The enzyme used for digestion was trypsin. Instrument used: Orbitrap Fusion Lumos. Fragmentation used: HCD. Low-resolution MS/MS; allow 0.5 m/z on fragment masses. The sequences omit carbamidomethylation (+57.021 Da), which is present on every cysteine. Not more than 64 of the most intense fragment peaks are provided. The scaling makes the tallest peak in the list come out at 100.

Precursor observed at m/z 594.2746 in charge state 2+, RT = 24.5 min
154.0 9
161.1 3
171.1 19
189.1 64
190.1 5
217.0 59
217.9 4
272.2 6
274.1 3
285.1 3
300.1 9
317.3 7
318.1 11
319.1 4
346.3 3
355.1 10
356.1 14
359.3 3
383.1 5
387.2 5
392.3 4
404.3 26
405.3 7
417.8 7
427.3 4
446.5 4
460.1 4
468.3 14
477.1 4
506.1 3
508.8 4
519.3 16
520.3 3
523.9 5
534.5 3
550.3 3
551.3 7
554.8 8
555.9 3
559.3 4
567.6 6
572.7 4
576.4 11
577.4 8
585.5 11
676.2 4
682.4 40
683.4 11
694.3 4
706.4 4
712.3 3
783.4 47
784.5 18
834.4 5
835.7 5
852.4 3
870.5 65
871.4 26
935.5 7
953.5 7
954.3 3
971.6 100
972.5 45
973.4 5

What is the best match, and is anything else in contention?
1) SETSTYDSGIK (confident, 99%)

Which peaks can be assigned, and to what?
y3 317.3 | y4 404.3 | y5 519.3 | y6 682.4 | y7 783.4 | y7++ 392.3 | y8 870.5 | y9 971.6 | b2 217.0 | b3 318.1 | y8-H2O 852.4 | y9-H2O 953.5 | b3-H2O 300.1 | a2 189.1 | p-H2O++ 585.5 | y5 isotope 520.3 | y6 isotope 683.4 | y7 isotope 784.5 | y9-H2O isotope 954.3 | y9 isotope 972.5